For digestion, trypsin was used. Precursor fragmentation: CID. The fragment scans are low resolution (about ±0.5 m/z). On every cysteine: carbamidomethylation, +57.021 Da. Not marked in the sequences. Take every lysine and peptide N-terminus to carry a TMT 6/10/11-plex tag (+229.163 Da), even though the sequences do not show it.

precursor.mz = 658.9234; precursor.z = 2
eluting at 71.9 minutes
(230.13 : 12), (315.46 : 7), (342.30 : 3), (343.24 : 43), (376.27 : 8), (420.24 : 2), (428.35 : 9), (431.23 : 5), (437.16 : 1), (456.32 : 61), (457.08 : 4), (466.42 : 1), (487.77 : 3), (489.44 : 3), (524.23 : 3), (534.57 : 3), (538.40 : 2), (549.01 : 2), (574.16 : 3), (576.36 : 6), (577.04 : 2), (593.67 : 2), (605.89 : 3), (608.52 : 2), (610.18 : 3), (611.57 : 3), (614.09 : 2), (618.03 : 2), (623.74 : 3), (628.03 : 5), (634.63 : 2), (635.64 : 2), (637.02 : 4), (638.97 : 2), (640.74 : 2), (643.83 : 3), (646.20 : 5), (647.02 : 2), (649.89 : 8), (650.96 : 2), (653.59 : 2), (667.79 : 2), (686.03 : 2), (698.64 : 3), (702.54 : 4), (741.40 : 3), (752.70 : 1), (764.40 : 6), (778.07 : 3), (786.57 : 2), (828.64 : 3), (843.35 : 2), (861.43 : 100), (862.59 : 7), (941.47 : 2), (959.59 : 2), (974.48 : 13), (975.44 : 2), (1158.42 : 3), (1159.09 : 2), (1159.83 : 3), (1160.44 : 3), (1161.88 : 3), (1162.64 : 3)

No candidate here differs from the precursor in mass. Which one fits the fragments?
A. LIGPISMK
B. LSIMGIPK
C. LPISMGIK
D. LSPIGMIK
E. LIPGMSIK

E

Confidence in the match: almost certain, 99%
Peak annotations:
376.27	y1
489.44	y2
576.36	y3
764.40	y5
861.43	y6
431.23	y6 2+
974.48	y7
487.77	y7 2+
343.24	b1
456.32	b2
741.40	b5
941.47	b7
428.35	a2
649.89	prec-H2O 2+
862.59	y6 iso1
975.44	y7 iso1